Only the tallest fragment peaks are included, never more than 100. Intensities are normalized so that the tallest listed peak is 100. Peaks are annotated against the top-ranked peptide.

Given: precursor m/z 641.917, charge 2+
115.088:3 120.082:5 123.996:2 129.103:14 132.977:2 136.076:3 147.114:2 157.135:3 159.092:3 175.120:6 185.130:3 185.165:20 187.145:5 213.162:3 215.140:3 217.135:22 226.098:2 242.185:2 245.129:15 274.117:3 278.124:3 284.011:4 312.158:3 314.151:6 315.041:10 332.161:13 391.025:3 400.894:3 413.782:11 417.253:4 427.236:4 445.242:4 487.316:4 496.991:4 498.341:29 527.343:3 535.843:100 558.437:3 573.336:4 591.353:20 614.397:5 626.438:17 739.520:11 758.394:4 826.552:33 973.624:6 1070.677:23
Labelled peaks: 175.12 (y1), 498.34 (y4), 626.44 (y5), 739.52 (y6), 826.55 (y7), 413.78 (y7(2+)), 973.62 (y8), 487.32 (y8(2+)), 1070.68 (y9), 535.84 (y9(2+)), 213.16 (b2), 185.17 (a2), 217.14 (int PF-28), 242.19 (int IK), 245.13 (int PF), 314.15 (int PFS-18), 332.16 (int PFS), 120.08 (imm(F))
Interpretation: LVPFSIKPLLR
Reliability: secure, 99%
Chemical formula: C63H107N15O13
Theoretical neutral mass: 1281.8173 Da
From protein: Mitochondrial import receptor subunit TOM34 (TOMM34, Q15785)
Measured neutral mass: 1281.819 Da
Residues the ladder does not order: L1-V2, P8-L10

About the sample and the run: organism=Homo sapiens. Fragmentation was done with HCD.